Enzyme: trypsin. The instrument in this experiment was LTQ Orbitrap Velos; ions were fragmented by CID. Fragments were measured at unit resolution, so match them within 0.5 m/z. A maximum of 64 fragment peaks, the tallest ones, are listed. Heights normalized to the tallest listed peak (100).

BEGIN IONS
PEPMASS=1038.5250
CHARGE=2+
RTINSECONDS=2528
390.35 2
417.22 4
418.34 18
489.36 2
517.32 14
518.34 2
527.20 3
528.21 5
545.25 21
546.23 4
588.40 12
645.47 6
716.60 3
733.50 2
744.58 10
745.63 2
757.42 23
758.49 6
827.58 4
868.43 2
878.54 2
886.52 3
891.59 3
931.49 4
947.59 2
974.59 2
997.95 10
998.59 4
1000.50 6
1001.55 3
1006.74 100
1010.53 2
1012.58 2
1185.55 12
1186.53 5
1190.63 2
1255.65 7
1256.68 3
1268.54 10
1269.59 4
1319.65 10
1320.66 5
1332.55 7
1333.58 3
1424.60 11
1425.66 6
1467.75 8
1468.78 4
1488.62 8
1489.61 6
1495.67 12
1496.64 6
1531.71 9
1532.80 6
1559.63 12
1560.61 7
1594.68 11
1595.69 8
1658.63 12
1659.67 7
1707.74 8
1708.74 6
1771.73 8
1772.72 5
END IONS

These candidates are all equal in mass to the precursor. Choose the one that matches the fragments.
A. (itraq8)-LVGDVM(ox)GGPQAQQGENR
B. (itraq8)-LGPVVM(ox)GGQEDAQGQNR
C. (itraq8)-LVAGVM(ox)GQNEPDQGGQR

Best fit: C
In terms of matched b and y ions, the counts are 4 for A, 5 for B and 20 for C.

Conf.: 0.99
Annotated peaks:
417.22	y4
545.25	y5
757.42	y7
886.52	y8
1000.50	y9
1185.55	y11
1332.55	y12
1488.62	y14
1559.63	y15
1658.63	y16
418.34	b1
517.32	b2
588.40	b3
645.47	b4
744.58	b5
891.59	b6
1190.63	b9
1319.65	b10
1531.71	b12
527.20	y5-H2O
528.21	y5-NH3
868.43	y8-H2O
931.49	b7-NH3
390.35	a1
489.36	a2
518.34	b2+i
546.23	y5+i
745.63	b5+i
758.49	y7+i
1001.55	y9+i
1186.53	y11+i
1320.66	b10+i
1333.58	y12+i
1489.61	y14+i
1532.80	b12+i
1560.61	y15+i